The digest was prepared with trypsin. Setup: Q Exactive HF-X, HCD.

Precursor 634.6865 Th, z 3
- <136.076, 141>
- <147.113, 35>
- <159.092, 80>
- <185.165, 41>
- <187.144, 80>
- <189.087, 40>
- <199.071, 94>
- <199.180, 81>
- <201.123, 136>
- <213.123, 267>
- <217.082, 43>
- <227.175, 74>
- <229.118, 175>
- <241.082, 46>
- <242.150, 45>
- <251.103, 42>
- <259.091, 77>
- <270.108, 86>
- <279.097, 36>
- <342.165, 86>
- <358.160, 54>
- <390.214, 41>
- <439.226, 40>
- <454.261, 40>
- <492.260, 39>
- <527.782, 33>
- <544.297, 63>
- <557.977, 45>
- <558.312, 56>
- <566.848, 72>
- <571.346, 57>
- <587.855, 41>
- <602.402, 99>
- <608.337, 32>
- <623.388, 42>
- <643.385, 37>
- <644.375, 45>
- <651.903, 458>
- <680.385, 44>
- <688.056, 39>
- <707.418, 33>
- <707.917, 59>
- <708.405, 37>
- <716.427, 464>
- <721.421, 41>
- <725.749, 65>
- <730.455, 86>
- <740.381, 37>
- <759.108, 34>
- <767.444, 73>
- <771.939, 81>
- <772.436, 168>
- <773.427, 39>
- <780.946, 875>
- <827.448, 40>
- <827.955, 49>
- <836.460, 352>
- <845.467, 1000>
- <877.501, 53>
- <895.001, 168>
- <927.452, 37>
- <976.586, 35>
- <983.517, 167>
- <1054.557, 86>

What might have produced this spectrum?
1. [+42.0106]-AVEEEGLRVFQSVRIK - firm

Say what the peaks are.
| m/z | ion |
|---|---|
| 147.11 | y1 |
| 201.12 | VE-CO internal |
| 213.12 | b2 |
| 229.12 | VE internal |
| 241.08 | EE-H2O internal |
| 259.09 | EE internal |
| 342.17 | b3 |
| 358.16 | VEE internal |
| 566.85 | y9^2+ |
| 602.40 | y5 |
| 623.39 | y10^2+ |
| 643.39 | y11-NH3^2+ |
| 651.90 | y11^2+ |
| 707.42 | y12-H2O^2+ |
| 707.92 | y12-NH3^2+ |
| 716.43 | y12^2+ |
| 730.46 | y6 |
| 771.94 | y13-H2O^2+ |
| 772.44 | y13-NH3^2+ |
| 780.95 | y13^2+ |
| 836.46 | y14-H2O^2+ |
| 845.47 | y14^2+ |
| 895.00 | y15^2+ |
| 976.59 | y8 |

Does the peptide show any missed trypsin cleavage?
The count is 2, after R8 and R14.

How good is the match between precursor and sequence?
Theory gives m/z 634.6863; the error is then +0.3 ppm.

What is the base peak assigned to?
It is y14^2+ at m/z 845.467: the last 14 residues (EEEGLRVFQSVRIK), charge 2+.

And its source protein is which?
Ras GTPase-activating protein 3 (Rasa3, Q60790), residues 2 to 17.